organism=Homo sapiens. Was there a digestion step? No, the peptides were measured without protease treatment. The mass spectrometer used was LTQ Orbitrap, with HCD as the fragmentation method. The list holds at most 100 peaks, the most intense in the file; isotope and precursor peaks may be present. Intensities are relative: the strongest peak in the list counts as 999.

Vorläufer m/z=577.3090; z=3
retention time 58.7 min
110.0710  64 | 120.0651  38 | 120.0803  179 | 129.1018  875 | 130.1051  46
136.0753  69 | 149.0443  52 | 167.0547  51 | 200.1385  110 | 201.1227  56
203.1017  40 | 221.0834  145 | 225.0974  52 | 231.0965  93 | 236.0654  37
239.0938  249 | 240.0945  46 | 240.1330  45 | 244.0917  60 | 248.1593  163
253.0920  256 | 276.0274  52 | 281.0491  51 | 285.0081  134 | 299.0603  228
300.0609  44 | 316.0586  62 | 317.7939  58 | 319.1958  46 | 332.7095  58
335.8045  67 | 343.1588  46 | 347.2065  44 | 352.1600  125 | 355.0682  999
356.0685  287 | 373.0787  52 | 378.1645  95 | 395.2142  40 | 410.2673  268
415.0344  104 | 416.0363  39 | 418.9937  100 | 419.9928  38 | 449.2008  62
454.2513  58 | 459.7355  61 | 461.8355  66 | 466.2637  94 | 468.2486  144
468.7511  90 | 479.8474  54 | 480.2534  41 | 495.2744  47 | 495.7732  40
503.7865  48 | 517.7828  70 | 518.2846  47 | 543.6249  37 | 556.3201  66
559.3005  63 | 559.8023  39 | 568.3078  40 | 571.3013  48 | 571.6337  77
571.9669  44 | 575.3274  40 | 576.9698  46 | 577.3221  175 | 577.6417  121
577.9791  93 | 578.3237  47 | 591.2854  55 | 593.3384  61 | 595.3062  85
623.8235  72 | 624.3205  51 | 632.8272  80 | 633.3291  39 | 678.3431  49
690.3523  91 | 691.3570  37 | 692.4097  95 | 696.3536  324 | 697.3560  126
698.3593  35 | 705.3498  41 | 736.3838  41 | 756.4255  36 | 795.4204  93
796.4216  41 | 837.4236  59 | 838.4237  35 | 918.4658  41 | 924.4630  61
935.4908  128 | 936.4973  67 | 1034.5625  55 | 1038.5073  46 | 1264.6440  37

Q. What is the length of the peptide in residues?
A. It contains 15 residues.

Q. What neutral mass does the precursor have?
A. By the relation M = (m/z − 1.00728) × 3, M is 1728.905 Da.

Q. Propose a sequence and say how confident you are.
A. DHVKLVNEVTEFAKT (very strong, 99%)

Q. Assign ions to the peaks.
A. 696.3536 = y6 | 253.0920 = b2 | 120.0803 = immonium F | 248.1593 = y2 | 468.2486 = b8++ | 935.4908 = b8 | 697.3560 = y6 isotope | 352.1600 = b3 | 692.4097 = b6 | 378.1645 = int(TEF) | 466.2637 = y4 | 795.4204 = y7 | 468.7511 = b8++ isotope | 595.3062 = y5 | 632.8272 = b11++ | 571.6337 = precursor-NH3+++ | 623.8235 = b11-H2O++ | 517.7828 = b9++ | 936.4973 = b8 isotope | 110.0710 = immonium H | 559.3005 = b10-H2O++ | 449.2008 = int(TEFA) | 593.3384 = b5 | 459.7355 = b8-NH3++ | 924.4630 = y8 | 1034.5625 = b9 | 225.0974 = a2 | 624.3205 = b11-H2O++ isotope | 678.3431 = y6-H2O | 571.3013 = precursor-H2O+++ | 518.2846 = b9++ isotope | 319.1958 = y3 | 343.1588 = int(VNE) | 1038.5073 = y9 | 347.2065 = int(FAK) | 571.9669 = precursor-NH3+++ isotope | 796.4216 = y7 isotope | 918.4658 = b8-NH3 | 480.2534 = b4 | 575.3274 = b5-H2O | 395.2142 = b7-NH3++ | 568.3078 = b10++ | 559.8023 = b10-H2O++ isotope | 633.3291 = b11++ isotope | 120.0651 = y1 | 1264.6440 = b11 | 698.3593 = y6 2nd isotope

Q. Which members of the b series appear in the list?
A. b2, b3, b4, b5, b6, b8, b9, b10 and b11.

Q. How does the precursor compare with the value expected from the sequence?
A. Against the calculated m/z of 577.3088, the error is +0.3 ppm.

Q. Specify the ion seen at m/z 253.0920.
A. m/z 253.0920 is due to b2, that is, the first 2 residues (DH), charge 1+.